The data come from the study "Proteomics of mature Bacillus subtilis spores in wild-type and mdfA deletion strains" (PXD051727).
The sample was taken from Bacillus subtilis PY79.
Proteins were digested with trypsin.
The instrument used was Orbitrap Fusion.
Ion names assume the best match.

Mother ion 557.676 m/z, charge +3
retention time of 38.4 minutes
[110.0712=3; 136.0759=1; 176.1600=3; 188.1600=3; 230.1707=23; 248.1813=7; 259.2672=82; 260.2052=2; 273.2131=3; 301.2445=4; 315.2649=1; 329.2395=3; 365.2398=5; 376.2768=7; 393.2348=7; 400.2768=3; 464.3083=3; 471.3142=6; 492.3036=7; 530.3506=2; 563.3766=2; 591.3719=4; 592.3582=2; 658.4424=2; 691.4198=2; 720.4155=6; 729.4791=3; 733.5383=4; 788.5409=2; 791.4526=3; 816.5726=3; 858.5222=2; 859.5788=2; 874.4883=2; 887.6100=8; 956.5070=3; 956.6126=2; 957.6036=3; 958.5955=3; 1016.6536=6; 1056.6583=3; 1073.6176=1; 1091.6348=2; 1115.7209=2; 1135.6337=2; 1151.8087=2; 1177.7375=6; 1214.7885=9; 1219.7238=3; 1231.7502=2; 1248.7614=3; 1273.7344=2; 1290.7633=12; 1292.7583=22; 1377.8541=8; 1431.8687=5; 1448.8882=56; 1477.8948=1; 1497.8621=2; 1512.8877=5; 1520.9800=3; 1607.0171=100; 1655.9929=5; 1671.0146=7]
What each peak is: 376.2768 = y1, 733.5383 = y2, 393.2348 = b1, 492.3036 = b2, 591.3719 = b3, 720.4155 = b4, 791.4526 = b5, 816.5726 = y3-CH4SO, 887.6100 = y4-CH4SO, 1016.6536 = y5-CH4SO, 1115.7209 = y6-CH4SO, 1214.7885 = y7-CH4SO, 874.4883 = b6-CH4SO, 1231.7502 = b7-CH4SO, 365.2398 = a1, 464.3083 = a2, 563.3766 = a3, 1671.0146 = precursor, 136.0759 = immonium Y, 230.1707 = intact tag
Assignment: [TMT6plex]-YVVEAM[Oxidation]K[TMT6plex]K[TMT6plex] - probable, 90%
Elemental formula: C68[13C]12H134N13[15N]3O19S | Calculated mass: 1670.0045 Da | Intensity explained: 22% | Bond coverage: 7 of 7 | Protein's organism: Bacillus subtilis | Precursor neutral mass: 1670.006 Da | Stretches of unproven order: none